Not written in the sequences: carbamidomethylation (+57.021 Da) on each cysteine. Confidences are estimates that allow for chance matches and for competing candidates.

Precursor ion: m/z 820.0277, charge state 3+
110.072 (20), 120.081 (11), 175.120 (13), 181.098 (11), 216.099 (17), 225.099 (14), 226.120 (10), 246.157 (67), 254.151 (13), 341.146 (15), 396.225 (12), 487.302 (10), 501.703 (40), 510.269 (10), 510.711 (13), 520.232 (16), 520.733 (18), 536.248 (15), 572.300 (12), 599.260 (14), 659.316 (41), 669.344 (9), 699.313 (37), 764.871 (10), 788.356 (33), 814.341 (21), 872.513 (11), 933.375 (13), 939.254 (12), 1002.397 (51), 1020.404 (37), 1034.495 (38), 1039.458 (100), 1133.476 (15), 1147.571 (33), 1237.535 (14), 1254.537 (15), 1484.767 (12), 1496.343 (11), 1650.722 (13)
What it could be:
- HSGFSTSDNSIANTPQDYSGNMK (prob. 0.90)
Mods: none
Intensity explained: 58%
Source protein: Phosphatidylinositol-3-phosphate phosphatase MTMR7 (MTMR7, Q9Y216)
Protein positions: 565-587
Neutral mass: 2457.061 Da
Stretches of unproven order: H1-S2, G3-N9, N13-T14, P15-Q16, S19-K23
Peak assignments: Imm-H at 110.072, Imm-F at 120.081, internal-NT at 216.099, b2 at 225.099, internal-PQ at 226.120, internal-PQD at 341.146, b10-H2O++ at 501.703, b10++ at 510.711, y9++ at 520.232, y9++ isotope at 520.733, y5 at 536.248, b6-H2O at 599.260, y6 at 699.313, y7 at 814.341, b9 at 933.375, b10-H2O at 1002.397, b10 at 1020.404, y9 at 1039.458, b11 at 1133.476, y11-NH3 at 1237.535, y11 at 1254.537

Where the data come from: The sample derives from Homo sapiens. Cleaved with trypsin. Fragmentation was done with HCD.